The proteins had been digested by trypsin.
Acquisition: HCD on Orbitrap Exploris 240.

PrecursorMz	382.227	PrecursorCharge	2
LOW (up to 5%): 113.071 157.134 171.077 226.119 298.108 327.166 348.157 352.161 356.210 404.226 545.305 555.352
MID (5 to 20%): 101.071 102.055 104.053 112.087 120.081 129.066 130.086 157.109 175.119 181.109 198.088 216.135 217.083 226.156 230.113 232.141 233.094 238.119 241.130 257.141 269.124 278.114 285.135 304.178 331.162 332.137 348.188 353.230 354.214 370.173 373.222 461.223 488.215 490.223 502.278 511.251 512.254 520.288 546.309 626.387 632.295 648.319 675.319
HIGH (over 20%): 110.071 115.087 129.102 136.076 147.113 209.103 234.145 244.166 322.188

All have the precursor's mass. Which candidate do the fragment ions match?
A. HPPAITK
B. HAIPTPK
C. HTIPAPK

B - HAIPTPK.

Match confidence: strong
Fragment matches: immonium H at 110.071; y1-18 at 129.102; y1-17 at 130.086; y1 at 147.113; a2 at 181.109; b2 at 209.103; y2-18 at 226.156; y2 at 244.166; b3-18 at 304.178; b3 at 322.188; p-18^2 at 373.222; b5-18 at 502.278; b5 at 520.288; y5 at 555.352; y6 at 626.387